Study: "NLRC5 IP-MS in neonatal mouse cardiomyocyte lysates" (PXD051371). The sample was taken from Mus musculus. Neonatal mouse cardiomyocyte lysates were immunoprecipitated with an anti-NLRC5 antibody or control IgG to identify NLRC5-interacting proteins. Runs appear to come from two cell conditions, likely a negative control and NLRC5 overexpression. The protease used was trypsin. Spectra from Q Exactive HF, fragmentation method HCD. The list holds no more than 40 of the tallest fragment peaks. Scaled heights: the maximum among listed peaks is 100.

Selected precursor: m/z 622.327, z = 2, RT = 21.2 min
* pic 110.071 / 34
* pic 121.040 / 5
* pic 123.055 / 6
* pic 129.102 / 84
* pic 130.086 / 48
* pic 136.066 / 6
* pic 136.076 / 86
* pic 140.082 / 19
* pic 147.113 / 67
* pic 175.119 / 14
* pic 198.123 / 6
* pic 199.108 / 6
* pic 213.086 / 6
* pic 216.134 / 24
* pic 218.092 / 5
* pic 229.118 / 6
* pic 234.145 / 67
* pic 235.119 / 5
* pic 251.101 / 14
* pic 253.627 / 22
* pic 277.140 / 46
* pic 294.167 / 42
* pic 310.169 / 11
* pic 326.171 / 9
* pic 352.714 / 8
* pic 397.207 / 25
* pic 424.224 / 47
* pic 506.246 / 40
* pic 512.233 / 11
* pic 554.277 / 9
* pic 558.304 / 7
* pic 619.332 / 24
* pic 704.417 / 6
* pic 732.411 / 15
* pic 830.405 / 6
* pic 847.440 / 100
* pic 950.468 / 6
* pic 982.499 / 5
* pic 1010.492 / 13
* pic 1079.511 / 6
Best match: HRPDLIDYSK - 99%
PTMs: none
Formula: C55H86N16O17
Protein match: Alpha-actinin-2 (Actn2, Q9JI91)
Species: Mus musculus
Stretches of unproven order: H1-R2, P3-D4
Assignments: y1 = 147.11, y2 = 234.15, y3 = 397.21, y4 = 512.23, b2 = 294.17, b4 = 506.25, b5 = 619.33, b5^2 = 310.17, b6 = 732.41, b7 = 847.44, b7^2 = 424.22, y1-H2O = 129.10, y1-NH3 = 130.09, y2-H2O = 216.13, b2-NH3 = 277.14, b7-NH3 = 830.41, a6 = 704.42, internal PD = 213.09, internal DL = 229.12, internal YS = 251.10, internal PDL = 326.17, internal PDLID = 554.28, imm H = 110.07, imm Y = 136.08